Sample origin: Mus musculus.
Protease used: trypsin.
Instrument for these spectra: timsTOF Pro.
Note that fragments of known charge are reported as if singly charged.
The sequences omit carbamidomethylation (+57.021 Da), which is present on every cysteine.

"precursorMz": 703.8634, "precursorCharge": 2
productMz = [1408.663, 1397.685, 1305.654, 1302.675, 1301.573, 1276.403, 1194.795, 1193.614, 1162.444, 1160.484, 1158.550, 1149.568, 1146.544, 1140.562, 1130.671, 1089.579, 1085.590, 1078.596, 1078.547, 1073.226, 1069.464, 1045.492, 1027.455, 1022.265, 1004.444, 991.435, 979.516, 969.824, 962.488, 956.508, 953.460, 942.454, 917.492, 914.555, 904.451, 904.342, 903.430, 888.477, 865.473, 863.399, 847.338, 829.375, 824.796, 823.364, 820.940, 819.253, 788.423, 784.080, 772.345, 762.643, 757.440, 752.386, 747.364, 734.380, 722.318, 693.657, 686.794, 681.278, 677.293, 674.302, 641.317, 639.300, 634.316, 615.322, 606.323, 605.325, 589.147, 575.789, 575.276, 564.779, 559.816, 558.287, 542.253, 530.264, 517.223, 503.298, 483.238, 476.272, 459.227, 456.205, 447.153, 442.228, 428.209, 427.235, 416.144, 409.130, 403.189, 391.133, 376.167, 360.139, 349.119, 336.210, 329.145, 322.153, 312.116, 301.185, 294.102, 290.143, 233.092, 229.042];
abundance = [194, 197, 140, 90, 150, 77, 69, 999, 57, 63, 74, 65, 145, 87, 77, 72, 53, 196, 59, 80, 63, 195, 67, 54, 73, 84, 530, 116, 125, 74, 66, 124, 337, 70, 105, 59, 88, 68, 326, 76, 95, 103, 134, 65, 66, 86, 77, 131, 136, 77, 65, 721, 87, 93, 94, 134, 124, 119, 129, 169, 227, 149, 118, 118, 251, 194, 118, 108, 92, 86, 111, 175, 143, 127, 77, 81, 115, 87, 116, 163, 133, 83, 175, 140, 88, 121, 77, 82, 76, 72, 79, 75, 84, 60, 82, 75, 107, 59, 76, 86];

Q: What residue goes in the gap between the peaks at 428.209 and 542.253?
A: With a residue mass of 114.043, asparagine (N) matches the gap of 114.044.

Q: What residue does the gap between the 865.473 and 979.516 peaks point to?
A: The observed gap, 114.043, agrees with the residue mass of asparagine (N), 114.043.

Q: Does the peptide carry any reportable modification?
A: No, nothing to report.

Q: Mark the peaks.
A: 605.325 y5 | 752.386 y6 | 865.473 y7 | 979.516 y8 | 1078.596 y9 | 1193.614 y10 | 329.145 b3 | 428.209 b4 | 542.253 b5 | 734.380 y6-18 | 962.488 y8-17 | 312.116 b3-17 | 442.228 internal DVNL

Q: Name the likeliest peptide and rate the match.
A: NVDVNLFESTIR
Estimated probability: 99%
Runners-up: n/a

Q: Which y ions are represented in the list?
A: y5, y6, y7, y8, y9 and y10.

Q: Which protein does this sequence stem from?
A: Endoplasmic reticulum mannosyl-oligosaccharide 1,2-alpha-mannosidase (Man1b1, A2AJ15), residues 282 to 293.